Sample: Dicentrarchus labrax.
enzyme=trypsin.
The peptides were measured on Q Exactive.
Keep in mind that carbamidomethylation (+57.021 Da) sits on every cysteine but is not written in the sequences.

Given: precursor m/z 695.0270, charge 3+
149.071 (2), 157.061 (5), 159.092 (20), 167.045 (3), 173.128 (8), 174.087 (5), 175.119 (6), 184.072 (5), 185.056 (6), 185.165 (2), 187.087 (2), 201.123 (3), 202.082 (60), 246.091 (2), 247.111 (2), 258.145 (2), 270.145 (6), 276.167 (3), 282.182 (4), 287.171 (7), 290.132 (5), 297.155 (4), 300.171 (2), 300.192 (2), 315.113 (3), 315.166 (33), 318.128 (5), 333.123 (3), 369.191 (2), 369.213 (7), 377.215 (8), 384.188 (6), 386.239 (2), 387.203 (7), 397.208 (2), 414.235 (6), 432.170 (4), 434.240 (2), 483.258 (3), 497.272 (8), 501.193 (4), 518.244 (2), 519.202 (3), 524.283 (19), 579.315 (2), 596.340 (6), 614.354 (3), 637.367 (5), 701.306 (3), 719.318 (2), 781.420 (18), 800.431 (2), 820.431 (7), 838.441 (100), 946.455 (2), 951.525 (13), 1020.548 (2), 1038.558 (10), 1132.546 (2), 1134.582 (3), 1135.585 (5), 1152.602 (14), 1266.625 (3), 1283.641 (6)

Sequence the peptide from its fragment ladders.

Precursor m/z 695.0270, charge 3+, neutral mass 2082.059 Da.

y series, C-terminal end first, starting from the mass of water plus a proton (19.018):
y1 175.119: +156.101 = R
y2 276.167: +101.048 = T
y3 377.215: +101.048 = T
y4 524.283: +147.068 = F
y5 637.367: +113.084 = L/I
y7 781.420: +144.053 = a mass that would fit G + S
y8 838.441: +57.021 = G
y9 951.525: +113.084 = L/I
y10 1038.558: +87.033 = S
y11 1152.602: +114.044 = N
y12 1283.641: +131.039 = M
MH+ - last y ion: 799.43 = unidentified residues

Starting from a proton (1.007), the b series reads from the N-terminus:
b2 202.082: +201.075 = a mass that would fit N + S
b3 315.166: +113.084 = L/I
b4 414.235: +99.069 = V
b6 614.354: +200.119 = a mass that would fit L/I + S, or T + V
b7 800.431: +186.077 = W
b 1132.546: +332.115 = unidentified residues

Sequence with mass gaps: {201.075}LV{200.119}WMNSLG{144.053}LFTTR. Each L may be isoleucine.

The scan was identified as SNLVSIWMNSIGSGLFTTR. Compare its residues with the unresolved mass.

The gap of 201.075 is SN, calculated 201.075.
The gap of 200.119 is SI, calculated 200.116.
The gap of 144.053 is SG, calculated 144.053.
The whole peptide comes to 2082.057 Da, against 2082.059 measured.

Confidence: firm
Peak annotations: 175.12 is y1; 276.17 is y2; 377.22 is y3; 524.28 is y4; 637.37 is y5; 781.42 is y7; 838.44 is y8; 951.53 is y9; 1038.56 is y10; 1152.60 is y11; 1283.64 is y12; 202.08 is b2; 315.17 is b3; 414.24 is b4; 614.35 is b6; 800.43 is b7; 1132.55 is b10; 820.43 is y8-H2O; 1020.55 is y10-H2O; 1134.58 is y11-H2O; 1266.63 is y12-NH3; 184.07 is b2-H2O; 185.06 is b2-NH3; 297.16 is b3-H2O; 397.21 is b4-NH3; 483.26 is b5-H2O; 596.34 is b6-H2O; 174.09 is a2; 287.17 is a3; 386.24 is a4; 173.13 is internal-SI-CO; 201.12 is internal-SI; 246.09 is internal-MN; 258.15 is internal-SIG; 282.18 is internal-LVS-H2O; 290.13 is internal-WM-CO; 300.17 is internal-IW; 300.19 is internal-LVS; 315.11 is internal-MNS-H2O; 318.13 is internal-WM; 333.12 is internal-MNS; 369.19 is internal-SIW-H2O; 387.20 is internal-SIW; 432.17 is internal-WMN; 518.24 is internal-SIWM; 519.20 is internal-WMNS; 159.09 is immonium W